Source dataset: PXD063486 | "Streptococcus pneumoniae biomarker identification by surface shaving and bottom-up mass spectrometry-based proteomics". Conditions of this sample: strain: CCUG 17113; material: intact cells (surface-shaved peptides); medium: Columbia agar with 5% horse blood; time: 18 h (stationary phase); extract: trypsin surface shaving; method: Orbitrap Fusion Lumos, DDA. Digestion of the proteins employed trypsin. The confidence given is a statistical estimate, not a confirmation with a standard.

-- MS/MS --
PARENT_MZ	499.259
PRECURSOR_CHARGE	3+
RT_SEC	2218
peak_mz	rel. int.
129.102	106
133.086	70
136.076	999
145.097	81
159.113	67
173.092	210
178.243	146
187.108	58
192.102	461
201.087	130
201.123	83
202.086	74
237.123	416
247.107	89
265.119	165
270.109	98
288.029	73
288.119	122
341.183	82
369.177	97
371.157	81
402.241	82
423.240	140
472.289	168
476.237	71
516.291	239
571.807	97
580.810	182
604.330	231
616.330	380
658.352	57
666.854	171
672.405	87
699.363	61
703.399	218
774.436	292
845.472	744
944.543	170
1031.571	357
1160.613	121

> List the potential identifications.
YTAESVAAVKEAEK
How sure: 0.99

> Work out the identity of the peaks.
immonium Y: 136.076
y8: 845.472
a2: 237.123
y12^2: 616.330
y10: 1031.571
y7: 774.436
y10^2: 516.291
y5: 604.330
y6: 703.399
internal-TA: 173.092
y11^2: 580.810
y13^2: 666.854
y9: 944.543
b2: 265.119
y8^2: 423.240
internal-AE: 201.087
internal-AES: 288.119
y11: 1160.613
y1-H2O: 129.102
internal-AES-H2O: 270.109
y11-H2O^2: 571.807
b2-H2O: 247.107
internal-TA-CO: 145.097
y4: 476.237
internal-SV-CO: 159.113
internal-SV: 187.108